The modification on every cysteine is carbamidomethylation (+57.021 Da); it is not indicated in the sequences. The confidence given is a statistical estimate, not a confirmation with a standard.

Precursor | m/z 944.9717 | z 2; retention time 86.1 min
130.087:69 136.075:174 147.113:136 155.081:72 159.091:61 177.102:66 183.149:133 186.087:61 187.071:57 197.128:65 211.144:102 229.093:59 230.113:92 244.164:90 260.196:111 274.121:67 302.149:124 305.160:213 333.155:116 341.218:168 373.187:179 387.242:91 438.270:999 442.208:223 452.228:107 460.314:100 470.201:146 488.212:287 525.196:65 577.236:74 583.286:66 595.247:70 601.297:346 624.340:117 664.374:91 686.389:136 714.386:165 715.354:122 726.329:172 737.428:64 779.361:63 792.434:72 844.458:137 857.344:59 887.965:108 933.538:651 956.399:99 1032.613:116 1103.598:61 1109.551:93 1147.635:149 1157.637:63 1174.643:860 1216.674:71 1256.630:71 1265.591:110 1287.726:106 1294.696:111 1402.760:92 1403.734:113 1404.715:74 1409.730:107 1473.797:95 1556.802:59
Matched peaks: 147.11 -> y1 +K; 244.16 -> y2 +P; 341.22 -> y3 +P; 438.27 -> y4 +P; 624.34 -> y6 +GE; 737.43 -> y7 +I; 933.54 -> y9 +PV; 1032.61 -> y10 +V; 1147.64 -> y11 +D; 1294.70 -> y12 +F; 1409.73 -> y13 +D; 1556.80 -> y14 +F; 186.09 -> b3 +AGG; 333.16 -> b4 +F; 595.25 -> b6 +FD; 857.34 -> b8 +FD; 130.09 -> y1-17; 577.24 -> b6-18; 305.16 -> a4; 525.20 -> FDFD internal
Suggested sequence: AGGFFDFDVPVIGEPPPK [probable, 90%]
Explained intensity: 38%; Cleavages seen: 13 of 17
Probable second peptide in the scan: HGGLSLVQTTDFFYPLVDDPYMMGK, 3+, precursor 944.45. Ions: 664.37 -> b7; 726.33 -> y6; 792.43 -> b8; 1109.55 -> b11; 1256.63 -> b12; 1265.59 -> y11

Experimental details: The sample was obtained from Nasonia vitripennis. The proteins had been digested by trypsin. Instrument = Q Exactive HF.